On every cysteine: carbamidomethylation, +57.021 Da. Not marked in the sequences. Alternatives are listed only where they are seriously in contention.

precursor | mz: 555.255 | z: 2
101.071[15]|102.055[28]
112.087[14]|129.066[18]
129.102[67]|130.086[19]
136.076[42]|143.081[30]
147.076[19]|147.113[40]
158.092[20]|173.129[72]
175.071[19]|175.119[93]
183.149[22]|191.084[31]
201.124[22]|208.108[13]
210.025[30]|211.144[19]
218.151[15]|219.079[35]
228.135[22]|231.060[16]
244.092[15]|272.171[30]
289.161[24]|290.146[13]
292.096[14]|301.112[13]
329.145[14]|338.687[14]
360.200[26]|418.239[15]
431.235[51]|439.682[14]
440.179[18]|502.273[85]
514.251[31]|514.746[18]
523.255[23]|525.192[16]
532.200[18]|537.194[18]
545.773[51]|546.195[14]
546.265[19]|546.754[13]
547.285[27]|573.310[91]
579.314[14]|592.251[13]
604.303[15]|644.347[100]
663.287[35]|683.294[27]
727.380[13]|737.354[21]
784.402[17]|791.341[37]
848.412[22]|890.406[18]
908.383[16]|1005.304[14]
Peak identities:
112.087,imm R-NH3
147.076,a2+
158.092,y1-NH3+
175.071,b2+
175.119,y1+
244.092,b3-H2O+
289.161,y3+
292.096,int SGM[+15.9949]
301.112,b4-H2O+
360.200,y4+
431.235,y5+
502.273,y6+
523.255,p-CH4SO++
537.194,b6+
573.310,y7+
644.347,y8+
727.380,y9-CH4SO+
784.402,y10-CH4SO+
848.412,y10+
Leading candidate: SSSGM[+15.9949]AAAAAGGR
Confidence in the match: confident, 99%
Elemental formula: C41H72N16O18S; Monoisotopic mass: 1108.4931 Da; Share of listed intensity explained: 38%; Organism: Marchantia polymorpha; Observed mass: 1108.495 Da

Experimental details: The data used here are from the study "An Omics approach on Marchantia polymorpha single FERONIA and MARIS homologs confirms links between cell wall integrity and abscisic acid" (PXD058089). Sample species: Marchantia polymorpha. Experimental condition: run type: fraction series; material: thallus with rhizoids; pooled conditions: Tak-1, Tak-2, Mpfer-1, Mpmri-1; extract: strong cation exchange fractionation; fraction: SCX fraction 5. Protease: trypsin. Setup: Q Exactive Plus, HCD.